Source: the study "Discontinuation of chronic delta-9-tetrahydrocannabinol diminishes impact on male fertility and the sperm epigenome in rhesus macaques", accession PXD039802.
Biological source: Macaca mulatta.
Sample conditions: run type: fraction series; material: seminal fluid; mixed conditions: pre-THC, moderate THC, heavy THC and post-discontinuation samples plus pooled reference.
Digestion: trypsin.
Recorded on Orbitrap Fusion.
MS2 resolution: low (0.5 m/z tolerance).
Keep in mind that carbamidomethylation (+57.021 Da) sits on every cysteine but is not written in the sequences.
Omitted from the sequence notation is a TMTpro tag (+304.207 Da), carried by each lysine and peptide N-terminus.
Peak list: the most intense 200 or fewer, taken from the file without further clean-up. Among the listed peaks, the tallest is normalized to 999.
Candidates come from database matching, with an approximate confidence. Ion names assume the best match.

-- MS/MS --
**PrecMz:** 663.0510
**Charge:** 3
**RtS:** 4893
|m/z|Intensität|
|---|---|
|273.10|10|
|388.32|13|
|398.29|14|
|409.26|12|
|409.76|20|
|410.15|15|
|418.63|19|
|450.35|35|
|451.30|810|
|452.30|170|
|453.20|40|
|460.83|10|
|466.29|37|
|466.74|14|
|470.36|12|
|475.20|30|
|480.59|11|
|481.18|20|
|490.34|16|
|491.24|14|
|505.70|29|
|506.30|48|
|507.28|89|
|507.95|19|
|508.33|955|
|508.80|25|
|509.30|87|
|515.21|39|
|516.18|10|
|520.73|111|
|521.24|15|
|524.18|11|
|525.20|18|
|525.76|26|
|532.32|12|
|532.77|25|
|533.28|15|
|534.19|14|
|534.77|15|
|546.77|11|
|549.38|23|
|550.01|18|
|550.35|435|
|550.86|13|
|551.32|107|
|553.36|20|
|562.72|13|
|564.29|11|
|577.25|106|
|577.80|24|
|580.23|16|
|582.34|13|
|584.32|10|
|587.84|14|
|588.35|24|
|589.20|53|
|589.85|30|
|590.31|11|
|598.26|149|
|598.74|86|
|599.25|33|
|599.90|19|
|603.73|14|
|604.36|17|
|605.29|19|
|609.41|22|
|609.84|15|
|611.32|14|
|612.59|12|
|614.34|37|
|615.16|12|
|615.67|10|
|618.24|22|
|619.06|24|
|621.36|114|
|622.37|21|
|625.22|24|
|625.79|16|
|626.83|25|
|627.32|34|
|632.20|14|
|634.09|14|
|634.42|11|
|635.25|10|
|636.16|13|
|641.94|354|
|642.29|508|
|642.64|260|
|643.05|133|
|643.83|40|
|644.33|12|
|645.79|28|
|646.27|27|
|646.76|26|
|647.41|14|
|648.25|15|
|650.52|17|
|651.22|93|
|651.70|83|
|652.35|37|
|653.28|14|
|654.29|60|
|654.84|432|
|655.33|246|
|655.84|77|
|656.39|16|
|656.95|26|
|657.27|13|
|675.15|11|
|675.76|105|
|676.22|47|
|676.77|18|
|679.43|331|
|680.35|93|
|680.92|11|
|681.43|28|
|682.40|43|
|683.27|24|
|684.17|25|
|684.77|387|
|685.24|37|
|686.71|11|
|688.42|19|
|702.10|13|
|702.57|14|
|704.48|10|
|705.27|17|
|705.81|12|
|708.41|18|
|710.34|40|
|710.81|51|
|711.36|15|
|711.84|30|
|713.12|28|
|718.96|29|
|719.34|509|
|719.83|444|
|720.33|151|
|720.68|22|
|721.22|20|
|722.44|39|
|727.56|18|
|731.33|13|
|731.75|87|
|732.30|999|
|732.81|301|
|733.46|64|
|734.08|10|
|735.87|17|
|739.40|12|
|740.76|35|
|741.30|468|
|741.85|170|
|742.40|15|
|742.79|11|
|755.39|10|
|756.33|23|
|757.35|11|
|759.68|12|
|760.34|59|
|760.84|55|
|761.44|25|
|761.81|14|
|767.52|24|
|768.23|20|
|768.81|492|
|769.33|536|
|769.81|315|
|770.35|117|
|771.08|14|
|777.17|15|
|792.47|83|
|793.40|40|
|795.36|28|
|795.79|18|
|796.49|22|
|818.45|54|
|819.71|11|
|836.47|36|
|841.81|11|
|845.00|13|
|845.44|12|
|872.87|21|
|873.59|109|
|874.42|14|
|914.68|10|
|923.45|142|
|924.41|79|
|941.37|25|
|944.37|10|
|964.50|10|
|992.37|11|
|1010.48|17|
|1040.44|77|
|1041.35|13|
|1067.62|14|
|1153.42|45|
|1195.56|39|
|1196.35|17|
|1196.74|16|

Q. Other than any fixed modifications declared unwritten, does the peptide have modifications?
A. None.

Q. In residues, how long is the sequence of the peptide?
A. 12 residues in total.

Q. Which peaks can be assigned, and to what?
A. 451.30 [y1+], 550.35 [y2+], 679.43 [y3+], 792.47 [y4+], 532.77 [y7++], 553.36 [b2+], 682.40 [b3+], 795.36 [b4+], 923.45 [b5+], 1195.56 [b8+], 598.26 [b8++], 654.84 [b9++], 719.34 [b10++], 769.33 [b11++], 680.35 [y3+ isotope], 683.27 [b3+ isotope], 793.40 [y4+ isotope], 924.41 [b5+ isotope]

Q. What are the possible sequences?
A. FTELQSGQLEVK [high]

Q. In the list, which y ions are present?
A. y1, y2, y3, y4 and y7.